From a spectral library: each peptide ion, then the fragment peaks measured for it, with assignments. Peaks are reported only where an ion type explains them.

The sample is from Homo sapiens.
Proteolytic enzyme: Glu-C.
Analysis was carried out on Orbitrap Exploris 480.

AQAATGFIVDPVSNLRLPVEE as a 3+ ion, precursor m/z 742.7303
1056.568|100.00 [y9]
200.103|78.42 [b2]
1252.690|77.10 [y11]
259.092|72.12 [y2-H2O]
148.060|50.93 [y1]
271.140|48.56 [b3]
169.133|48.24 [int. PV-CO]
647.315|30.86 [b7]
183.076|28.66 [b2-NH3]
197.128|26.00 [int. PV]
473.224|25.68 [y4]
760.399|24.07 [b8]
1367.718|21.79 [y12]
969.535|21.53 [y8]
130.050|19.42 [y1-H2O]
629.304|18.85 [b7-H2O]
120.081|15.43 [imm(F)]
306.145|15.39 [int. TGF]
277.103|15.32 [y2]
1155.636|14.82 [y10]
855.493|13.12 [y7]
667.390|12.66 [int. PVSNLR]
215.103|11.51 [int. VD]
318.181|11.15 [int. GFI]
326.171|10.91 [int. PVE]
974.494|10.85 [b10]
342.177|10.78 [b4]
213.087|9.80 [int. DP]
626.849|9.69 [y11++]
586.309|9.22 [y5]
328.186|8.77 [int. IVD]
500.247|8.47 [b6]
630.294|8.05 [b7-NH3]
1466.785|7.98 [y13]
377.181|7.93 [int. ATGF]
419.229|7.78 [int. TGFI]
312.155|7.53 [int. VDP]
284.160|7.48 [int. PVS]
443.225|7.18 [b5]
425.214|6.23 [b5-H2O]
619.318|6.03 [a7]
185.092|5.82 [int. DP-CO]
172.108|5.47 [a2]
Confidence: 0.99